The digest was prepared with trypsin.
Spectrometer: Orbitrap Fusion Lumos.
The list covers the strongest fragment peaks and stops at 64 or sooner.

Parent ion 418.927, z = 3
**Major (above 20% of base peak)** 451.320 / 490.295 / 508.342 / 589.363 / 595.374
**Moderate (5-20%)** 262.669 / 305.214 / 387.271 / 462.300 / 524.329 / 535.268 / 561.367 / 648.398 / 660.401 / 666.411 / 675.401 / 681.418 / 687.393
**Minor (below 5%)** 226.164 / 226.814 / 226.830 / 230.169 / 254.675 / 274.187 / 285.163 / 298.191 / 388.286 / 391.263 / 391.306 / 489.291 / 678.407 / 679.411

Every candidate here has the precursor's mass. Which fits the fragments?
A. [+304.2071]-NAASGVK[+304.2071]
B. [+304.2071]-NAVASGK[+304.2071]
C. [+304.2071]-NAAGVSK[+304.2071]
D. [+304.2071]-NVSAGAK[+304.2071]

B

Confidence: 98%
Fragment assignments:
490.30  b2
508.34  y2
589.36  b3
451.32  y1
595.37  y3
666.41  y4
462.30  a2
660.40  b4
305.21  intact tag
561.37  a3
648.40  y4-H2O
391.26  a1
298.19  y3++
254.68  y2++
226.16  y1++